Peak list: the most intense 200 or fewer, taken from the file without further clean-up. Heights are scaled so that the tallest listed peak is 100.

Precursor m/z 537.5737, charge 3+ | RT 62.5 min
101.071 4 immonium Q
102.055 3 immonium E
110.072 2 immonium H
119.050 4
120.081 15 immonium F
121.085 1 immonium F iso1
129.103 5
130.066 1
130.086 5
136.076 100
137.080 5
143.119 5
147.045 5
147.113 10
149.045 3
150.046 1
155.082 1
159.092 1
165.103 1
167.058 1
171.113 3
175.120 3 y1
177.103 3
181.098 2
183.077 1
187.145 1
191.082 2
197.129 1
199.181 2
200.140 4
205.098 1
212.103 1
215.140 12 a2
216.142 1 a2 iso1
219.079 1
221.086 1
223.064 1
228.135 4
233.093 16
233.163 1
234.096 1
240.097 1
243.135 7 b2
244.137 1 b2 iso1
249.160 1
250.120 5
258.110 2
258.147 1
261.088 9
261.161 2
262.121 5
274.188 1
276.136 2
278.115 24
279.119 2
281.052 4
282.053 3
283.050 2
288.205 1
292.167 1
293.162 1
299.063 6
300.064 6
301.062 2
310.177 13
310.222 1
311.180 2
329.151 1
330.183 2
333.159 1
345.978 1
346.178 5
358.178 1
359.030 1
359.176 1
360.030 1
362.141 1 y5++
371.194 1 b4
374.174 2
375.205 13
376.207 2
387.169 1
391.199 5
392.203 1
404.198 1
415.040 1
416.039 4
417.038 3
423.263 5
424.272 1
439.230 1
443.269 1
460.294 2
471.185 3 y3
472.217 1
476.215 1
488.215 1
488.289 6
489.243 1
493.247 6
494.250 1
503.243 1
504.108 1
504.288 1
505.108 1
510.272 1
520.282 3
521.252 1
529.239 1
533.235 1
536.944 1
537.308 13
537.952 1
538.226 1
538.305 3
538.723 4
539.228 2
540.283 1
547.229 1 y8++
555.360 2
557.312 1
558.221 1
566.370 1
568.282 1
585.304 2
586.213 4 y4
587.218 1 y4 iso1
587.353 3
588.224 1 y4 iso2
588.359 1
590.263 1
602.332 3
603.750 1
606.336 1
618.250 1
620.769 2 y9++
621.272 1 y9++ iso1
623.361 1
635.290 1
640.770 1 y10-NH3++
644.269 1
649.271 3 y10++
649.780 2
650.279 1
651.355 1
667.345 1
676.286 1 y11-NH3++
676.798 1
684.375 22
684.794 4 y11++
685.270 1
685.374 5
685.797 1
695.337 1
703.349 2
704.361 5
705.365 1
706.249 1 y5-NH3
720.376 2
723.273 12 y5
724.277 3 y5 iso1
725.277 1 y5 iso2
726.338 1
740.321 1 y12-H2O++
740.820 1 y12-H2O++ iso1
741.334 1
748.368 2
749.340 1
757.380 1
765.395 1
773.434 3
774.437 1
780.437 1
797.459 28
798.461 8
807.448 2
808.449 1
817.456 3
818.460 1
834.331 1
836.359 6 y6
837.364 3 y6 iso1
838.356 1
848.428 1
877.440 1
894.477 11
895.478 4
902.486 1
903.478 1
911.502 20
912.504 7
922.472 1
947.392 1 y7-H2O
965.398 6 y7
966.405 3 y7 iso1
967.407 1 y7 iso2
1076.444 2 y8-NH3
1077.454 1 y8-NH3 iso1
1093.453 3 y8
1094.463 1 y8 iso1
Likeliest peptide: LEAGFQELHDC[Methylthio]FR
Certainty: 0.99
Also possible: none in contention
Mods: methylthio (MMTS) blocking on C11; Share of listed intensity explained: 17%; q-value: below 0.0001; Species: Saccharomyces cerevisiae; Neutral mass: 1609.699 Da
Probable co-eluting peptide: YNLFNLYK, 2+, precursor 537.78. Ions: y1 147.11, b2 278.12, y2 310.18, b3 391.20, y3 423.26, y4 537.31, y5 684.38, b6 765.40, y6 797.46, y7 911.50

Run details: The sample was sourced from Saccharomyces cerevisiae. Sample conditions: material: mitochondria; method: Orbitrap Exploris 480, DDA positive mode. Protease for the digest: trypsin.